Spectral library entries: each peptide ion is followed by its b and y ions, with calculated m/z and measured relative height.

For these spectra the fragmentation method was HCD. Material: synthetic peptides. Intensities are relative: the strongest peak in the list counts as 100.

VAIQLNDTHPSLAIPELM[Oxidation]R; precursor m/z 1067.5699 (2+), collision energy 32
[171.1128, 30] = b2
[175.1190, 24] = y1
[284.1969, 20] = b3
[412.2554, 31] = b4
[435.2384, 17] = y3
[525.3395, 20] = b5
[639.3824, 7] = b6
[661.3338, 76] = y5
[690.8688, 6] = y12^2+
[754.4094, 15] = b7
[774.4178, 17] = y6
[805.4037, 9] = y14^2+
[845.4550, 17] = y7
[861.9458, 7] = y15^2+
[982.5172, 13] = y17^2+
[992.5160, 63] = b9
[1018.0357, 11] = y18^2+
[1045.5710, 13] = y9
[1142.6238, 100] = y10
[1176.6007, 11] = b11
[1279.6827, 19] = y11
[1289.6848, 9] = b12
[1360.7219, 28] = b13
[1380.7303, 13] = y12
[1473.8060, 39] = b14
[1609.8003, 7] = y14
[1722.8843, 6] = y15

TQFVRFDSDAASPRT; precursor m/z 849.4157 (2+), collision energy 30
[230.1135, 29] = b2
[602.3256, 71] = y6
[789.8866, 57] = b14^2+
[798.8919, 100] = y14^2+
[804.3846, 29] = y8
[894.4468, 29] = b7
[1096.5059, 43] = b9

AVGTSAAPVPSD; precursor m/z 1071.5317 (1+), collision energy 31
[171.1128, 1] = b2
[221.0768, 2] = y2
[318.1296, 100] = y3
[329.1819, 4] = b4
[416.2140, 2] = b5
[417.1980, 2] = y4
[487.2511, 9] = b6
[514.2507, 22] = y5
[558.2882, 12] = b7
[585.2878, 8] = y6
[655.3409, 7] = b8
[754.4094, 9] = b9

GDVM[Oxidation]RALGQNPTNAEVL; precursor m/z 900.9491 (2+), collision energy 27
[132.1019, 8] = y1
[231.1703, 25] = y2
[272.1241, 4] = b3
[360.2129, 4] = y3
[419.1595, 2] = b4
[431.2500, 3] = y4
[472.7346, 2] = b9^2+
[529.7560, 9] = b10^2+
[545.2930, 2] = y5
[575.2606, 10] = b5
[578.2824, 5] = b11^2+
[628.8062, 12] = b12^2+
[646.2977, 19] = b6
[685.8277, 17] = b13^2+
[721.3463, 100] = b14^2+
[743.3934, 29] = y7
[759.3818, 65] = b7
[785.8676, 46] = b15^2+
[816.4033, 13] = b8
[835.4017, 18] = b16^2+
[857.4363, 7] = y8
[944.4619, 45] = b9
[1058.5048, 96] = b10
[1155.6005, 3] = y11
[1256.6052, 16] = b12
[1370.6481, 12] = b13
[1382.7386, 2] = y13
[1441.6852, 8] = b14
[1570.7278, 8] = b15

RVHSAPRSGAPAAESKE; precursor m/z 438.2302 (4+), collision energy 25
[148.0604, 2] = y1
[197.1215, 3] = b3^2+
[240.6375, 3] = b4^2+
[276.1554, 6] = y2
[282.1372, 4] = y5^2+
[340.5213, 6] = b10^3+
[363.1874, 10] = y3
[366.1821, 10] = y7^2+
[372.8722, 3] = b11^3+
[393.2357, 2] = b3
[396.5513, 6] = b12^3+
[420.2303, 2] = b13^3+
[492.2300, 10] = y4
[510.2783, 100] = b10^2+
[563.2672, 17] = y5
[594.3232, 33] = b12^2+
[600.3044, 7] = y12^2+
[629.8418, 11] = b13^2+
[634.3043, 6] = y6
[679.3389, 2] = y14^2+
[694.3631, 4] = b14^2+

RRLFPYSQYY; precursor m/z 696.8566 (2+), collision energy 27
[182.0812, 24] = y1
[313.2095, 9] = b2
[345.1445, 46] = y2
[417.2427, 13] = b6^2+
[426.2935, 6] = b3
[460.7587, 21] = b7^2+
[473.2031, 5] = y3
[524.7880, 92] = b8^2+
[573.3620, 17] = b4
[606.3196, 100] = b9^2+
[820.3512, 30] = y6
[967.4196, 15] = y7
[1048.5687, 17] = b8
[1080.5037, 4] = y8
[1236.6047, 4] = y9

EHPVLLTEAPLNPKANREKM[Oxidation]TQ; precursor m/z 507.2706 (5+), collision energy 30
[147.0764, 66] = y1
[248.1241, 8] = y2
[267.1088, 62] = b2
[364.1616, 7] = b3
[406.8802, 7] = y10^3+
[444.8945, 4] = y11^3+
[463.2299, 46] = b4
[482.5892, 4] = y12^3+
[514.9401, 82] = y13^3+
[538.6191, 29] = y14^3+
[561.2902, 6] = y9^2+
[576.3140, 100] = b5
[609.8166, 44] = y10^2+
[666.8381, 26] = y11^2+
[689.3981, 28] = b6
[723.3801, 19] = y12^2+
[771.9065, 58] = y13^2+
[790.4457, 6] = b7
[807.4250, 27] = y14^2+
[1218.6260, 7] = y10